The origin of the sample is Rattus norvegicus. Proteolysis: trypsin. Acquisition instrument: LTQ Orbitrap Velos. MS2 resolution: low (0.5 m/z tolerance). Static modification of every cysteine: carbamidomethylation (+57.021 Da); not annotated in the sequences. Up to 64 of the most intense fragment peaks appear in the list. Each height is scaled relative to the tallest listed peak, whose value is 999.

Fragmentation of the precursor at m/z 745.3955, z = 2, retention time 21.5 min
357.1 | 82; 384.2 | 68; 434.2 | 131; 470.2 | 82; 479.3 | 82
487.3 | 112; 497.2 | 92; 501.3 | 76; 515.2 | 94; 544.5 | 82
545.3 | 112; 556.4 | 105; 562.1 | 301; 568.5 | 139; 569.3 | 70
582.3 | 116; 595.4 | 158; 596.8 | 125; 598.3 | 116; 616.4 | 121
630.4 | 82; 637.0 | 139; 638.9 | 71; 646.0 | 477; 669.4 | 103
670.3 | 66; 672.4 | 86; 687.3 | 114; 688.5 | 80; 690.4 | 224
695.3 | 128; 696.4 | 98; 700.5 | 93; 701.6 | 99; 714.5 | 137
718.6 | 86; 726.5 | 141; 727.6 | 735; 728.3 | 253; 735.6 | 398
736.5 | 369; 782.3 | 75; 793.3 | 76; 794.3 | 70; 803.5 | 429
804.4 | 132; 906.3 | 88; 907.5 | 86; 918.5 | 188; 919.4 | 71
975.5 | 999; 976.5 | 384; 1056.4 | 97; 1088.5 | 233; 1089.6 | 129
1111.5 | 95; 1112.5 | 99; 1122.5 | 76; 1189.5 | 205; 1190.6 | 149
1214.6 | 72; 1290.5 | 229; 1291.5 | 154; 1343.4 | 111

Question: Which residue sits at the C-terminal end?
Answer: Lysine (K).

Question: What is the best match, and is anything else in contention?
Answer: AQTTLGDLKQSAEK
How sure: 99%

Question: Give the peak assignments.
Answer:
384.2 → b4-H2O
434.2 → y4
487.3 → a5
497.2 → b5-H2O
515.2 → b5
545.3 → y5-NH3 or y10 2+
562.1 → y5
595.4 → y11 2+
646.0 → y12 2+
669.4 → b7-H2O
672.4 → b13 2+ or y6-H2O
687.3 → b7
690.4 → y6
782.3 → b8-H2O
803.5 → y7
804.4 → y7 iso1
918.5 → y8
919.4 → y8 iso1
975.5 → y9
976.5 → y9 iso1
1056.4 → b10
1088.5 → y10
1089.6 → y10 iso1
1189.5 → y11
1190.6 → y11 iso1
1214.6 → b12

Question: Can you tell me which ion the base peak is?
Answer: Assignment for m/z 975.5: y9, i.e. the last 9 residues (GDLKQSAEK), charge 1+.

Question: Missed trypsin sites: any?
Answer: 1, namely after K9.